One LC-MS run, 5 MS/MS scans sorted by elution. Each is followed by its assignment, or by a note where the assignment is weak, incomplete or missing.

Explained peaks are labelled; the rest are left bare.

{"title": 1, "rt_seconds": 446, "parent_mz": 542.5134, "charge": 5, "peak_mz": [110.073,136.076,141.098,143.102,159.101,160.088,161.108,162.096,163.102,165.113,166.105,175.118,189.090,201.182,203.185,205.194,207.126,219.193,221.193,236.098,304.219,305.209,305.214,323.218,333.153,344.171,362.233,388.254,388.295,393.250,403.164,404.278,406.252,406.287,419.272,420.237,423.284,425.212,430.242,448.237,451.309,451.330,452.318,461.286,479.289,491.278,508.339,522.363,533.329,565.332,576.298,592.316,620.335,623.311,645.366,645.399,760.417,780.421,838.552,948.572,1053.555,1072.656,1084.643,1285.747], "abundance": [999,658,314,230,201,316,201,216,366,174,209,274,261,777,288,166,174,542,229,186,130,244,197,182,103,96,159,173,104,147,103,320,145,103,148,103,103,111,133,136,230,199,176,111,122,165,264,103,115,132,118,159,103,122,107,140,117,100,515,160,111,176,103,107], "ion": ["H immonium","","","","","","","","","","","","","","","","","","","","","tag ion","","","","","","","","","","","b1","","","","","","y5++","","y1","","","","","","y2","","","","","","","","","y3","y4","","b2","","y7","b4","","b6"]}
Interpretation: (itraq8)-TK(itraq8)PHVNVGTIGHVDHGK(itraq8) - 99%

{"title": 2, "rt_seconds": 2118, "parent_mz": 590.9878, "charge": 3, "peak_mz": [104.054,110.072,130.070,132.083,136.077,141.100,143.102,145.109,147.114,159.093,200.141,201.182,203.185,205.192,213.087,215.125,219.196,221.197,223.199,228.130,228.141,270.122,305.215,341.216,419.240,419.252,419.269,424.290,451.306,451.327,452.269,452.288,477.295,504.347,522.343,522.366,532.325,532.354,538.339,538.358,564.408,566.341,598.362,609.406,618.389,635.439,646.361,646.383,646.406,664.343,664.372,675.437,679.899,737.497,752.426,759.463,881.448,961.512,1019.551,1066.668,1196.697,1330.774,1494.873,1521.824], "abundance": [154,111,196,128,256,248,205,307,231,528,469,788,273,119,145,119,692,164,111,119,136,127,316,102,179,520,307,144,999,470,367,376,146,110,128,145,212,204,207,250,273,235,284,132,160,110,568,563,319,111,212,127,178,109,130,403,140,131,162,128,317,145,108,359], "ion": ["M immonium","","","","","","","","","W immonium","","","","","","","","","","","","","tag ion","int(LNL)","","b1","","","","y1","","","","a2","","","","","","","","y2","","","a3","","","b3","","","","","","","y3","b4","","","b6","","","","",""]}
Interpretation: (itraq8)-NLNLMEWDK(itraq8) - 85%

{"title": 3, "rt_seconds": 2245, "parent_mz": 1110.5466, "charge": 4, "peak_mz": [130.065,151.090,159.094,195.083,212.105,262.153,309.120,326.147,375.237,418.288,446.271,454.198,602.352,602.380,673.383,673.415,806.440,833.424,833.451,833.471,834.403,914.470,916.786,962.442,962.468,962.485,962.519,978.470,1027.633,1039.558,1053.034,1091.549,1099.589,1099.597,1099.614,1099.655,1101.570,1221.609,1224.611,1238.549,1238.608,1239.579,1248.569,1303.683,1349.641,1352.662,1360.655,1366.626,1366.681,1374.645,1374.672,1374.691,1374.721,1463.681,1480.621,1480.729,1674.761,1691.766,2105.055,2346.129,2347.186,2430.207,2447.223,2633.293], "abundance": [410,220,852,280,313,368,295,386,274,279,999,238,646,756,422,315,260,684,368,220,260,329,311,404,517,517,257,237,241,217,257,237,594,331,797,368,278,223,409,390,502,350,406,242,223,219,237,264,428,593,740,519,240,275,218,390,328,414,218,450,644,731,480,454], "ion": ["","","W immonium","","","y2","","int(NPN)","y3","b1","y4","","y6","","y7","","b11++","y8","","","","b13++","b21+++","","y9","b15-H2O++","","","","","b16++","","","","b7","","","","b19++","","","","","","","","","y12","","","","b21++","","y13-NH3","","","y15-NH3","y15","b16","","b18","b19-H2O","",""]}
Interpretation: (itraq8)-LNAQRPDNRIESEGGYIETWNPNNQEFEC(cam)AGVALSR - 45% / (itraq8)-LNAQRPDNRLESEGGYIETWNPNNQEFEC(cam)AGVALSR - 45%
The I/L forms fit the peaks equally well.

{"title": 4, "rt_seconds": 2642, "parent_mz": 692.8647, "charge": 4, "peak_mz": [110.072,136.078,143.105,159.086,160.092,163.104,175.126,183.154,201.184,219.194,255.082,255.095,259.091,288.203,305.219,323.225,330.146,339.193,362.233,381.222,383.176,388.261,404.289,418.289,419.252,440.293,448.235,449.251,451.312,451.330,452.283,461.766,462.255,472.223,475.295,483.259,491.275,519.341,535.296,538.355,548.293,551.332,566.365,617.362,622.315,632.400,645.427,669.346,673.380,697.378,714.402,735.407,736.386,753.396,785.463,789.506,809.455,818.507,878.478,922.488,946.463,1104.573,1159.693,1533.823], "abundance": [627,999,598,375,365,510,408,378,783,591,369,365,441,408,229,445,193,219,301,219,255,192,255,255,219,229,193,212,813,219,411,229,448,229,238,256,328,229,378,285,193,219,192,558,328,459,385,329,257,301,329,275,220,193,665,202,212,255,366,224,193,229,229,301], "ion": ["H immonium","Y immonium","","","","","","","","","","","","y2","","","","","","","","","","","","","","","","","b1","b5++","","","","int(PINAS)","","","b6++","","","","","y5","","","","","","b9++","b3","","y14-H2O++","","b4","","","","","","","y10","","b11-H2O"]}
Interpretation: (itraq8)-FVYAHFPINASIASNNTSIEIR - 85%

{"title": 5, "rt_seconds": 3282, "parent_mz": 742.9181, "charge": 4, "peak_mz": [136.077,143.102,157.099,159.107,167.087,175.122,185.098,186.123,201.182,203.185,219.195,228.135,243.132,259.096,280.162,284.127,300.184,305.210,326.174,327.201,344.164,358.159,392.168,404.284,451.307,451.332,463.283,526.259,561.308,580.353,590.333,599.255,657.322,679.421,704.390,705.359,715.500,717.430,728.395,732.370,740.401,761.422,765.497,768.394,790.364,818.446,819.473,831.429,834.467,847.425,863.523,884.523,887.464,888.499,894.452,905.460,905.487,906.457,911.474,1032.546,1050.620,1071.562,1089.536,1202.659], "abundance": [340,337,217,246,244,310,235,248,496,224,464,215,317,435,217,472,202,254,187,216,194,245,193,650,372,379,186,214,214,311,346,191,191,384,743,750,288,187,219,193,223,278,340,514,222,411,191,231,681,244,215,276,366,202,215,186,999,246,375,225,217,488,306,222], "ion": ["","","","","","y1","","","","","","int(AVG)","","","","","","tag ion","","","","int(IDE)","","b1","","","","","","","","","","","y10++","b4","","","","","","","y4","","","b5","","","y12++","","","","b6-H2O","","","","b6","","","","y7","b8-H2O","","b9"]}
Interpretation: (itraq8)-VADDLSPSIVFIDEIDAVGTK(itraq8)R - 90%

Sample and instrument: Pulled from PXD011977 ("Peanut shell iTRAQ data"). The sample under study is from Arachis hypogaea. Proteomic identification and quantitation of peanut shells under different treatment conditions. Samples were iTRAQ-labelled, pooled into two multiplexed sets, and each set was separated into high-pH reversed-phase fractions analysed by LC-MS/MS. Sample conditions: run type: fraction series; material: shell; extract: high-pH reversed-phase peptide fraction; itraq channels: mixed treatment conditions. The protease used was trypsin. Instrument: TripleTOF 5600.